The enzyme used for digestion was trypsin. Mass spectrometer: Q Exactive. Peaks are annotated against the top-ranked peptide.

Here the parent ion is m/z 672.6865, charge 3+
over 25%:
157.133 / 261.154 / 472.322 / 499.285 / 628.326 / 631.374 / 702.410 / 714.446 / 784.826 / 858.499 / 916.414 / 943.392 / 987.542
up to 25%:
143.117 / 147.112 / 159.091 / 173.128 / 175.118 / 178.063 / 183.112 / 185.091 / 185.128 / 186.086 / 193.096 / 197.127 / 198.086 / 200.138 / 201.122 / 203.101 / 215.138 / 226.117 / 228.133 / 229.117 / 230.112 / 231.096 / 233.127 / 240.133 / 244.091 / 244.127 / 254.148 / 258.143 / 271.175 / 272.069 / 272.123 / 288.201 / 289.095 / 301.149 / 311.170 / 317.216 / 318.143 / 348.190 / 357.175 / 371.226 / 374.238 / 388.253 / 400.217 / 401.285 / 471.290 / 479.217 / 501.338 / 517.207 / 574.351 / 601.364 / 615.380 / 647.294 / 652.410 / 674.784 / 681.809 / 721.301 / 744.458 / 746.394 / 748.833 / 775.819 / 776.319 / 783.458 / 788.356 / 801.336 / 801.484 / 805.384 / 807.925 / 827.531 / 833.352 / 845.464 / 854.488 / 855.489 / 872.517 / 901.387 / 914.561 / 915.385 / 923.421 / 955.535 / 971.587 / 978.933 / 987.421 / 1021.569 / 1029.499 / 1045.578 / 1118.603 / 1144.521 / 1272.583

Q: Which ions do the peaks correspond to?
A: 147.112 y1, 240.133 LGS-H2O internal, 244.127 y2-NH3, 258.143 LGS internal, 261.154 y2, 272.123 GDV internal, 301.149 b3, 357.175 QID internal, 371.226 LGSI internal, 374.238 y3, 400.217 b4, 471.290 a5, 499.285 b5, 517.207 VEC(+57.02)Q internal, 574.351 y5, 628.326 b6, 631.374 y6, 744.458 y7, 788.356 b7, 855.489 y8-NH3, 872.517 y8, 916.414 b8, 987.542 y9, 1029.499 b9, 1144.521 b10, 1272.583 b11

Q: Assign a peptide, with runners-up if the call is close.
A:
#1 KGDVVEC(+57.02)QIDQLGSIINK (prob. 99%)
Likely also present: GYFEDRRPSANC(+57.02)DPYGVTEALIR/4 at m/z 672.32, with 175.118 y1, 288.201 y2, 401.285 y3, 472.322 y4, 601.364 y5, 702.410 y6, 801.484 y7, 858.499 y8, 1021.569 y9